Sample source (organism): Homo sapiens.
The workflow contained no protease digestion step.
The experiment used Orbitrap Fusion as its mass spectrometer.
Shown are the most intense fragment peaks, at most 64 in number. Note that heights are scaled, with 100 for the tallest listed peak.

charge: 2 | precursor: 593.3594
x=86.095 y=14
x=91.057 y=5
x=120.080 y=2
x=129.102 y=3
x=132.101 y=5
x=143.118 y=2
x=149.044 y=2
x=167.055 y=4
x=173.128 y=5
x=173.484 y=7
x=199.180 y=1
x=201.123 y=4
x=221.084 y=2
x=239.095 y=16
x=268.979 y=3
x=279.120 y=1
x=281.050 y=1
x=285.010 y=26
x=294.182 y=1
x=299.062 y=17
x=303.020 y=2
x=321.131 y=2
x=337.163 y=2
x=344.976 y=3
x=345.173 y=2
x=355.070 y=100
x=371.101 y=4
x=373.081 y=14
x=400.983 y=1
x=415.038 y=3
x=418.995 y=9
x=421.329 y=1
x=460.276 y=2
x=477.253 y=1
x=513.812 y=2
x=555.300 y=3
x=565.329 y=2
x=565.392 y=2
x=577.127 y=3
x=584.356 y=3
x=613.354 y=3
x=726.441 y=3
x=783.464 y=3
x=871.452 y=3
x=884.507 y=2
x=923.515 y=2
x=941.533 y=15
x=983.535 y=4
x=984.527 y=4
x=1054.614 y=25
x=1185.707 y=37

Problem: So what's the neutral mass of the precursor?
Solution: First m/z − 1.00728, then × 2: 1184.704 Da.

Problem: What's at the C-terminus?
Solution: Leucine or isoleucine, L/I.

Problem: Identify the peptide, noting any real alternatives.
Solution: KLLEELGTGLI
Probability correct: 99%

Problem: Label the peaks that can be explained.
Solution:
ion	m/z
imm L/I	86.10
y1	132.10
y5	460.28
precursor-H2O(2+)	584.36
b5	613.35
b6	726.44
b7	783.46
b8	884.51
b9-H2O	923.52
b9	941.53
b10	1054.61
precursor	1185.71

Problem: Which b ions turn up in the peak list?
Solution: b5, b6, b7, b8, b9 and b10.

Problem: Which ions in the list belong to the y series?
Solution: y1 and y5.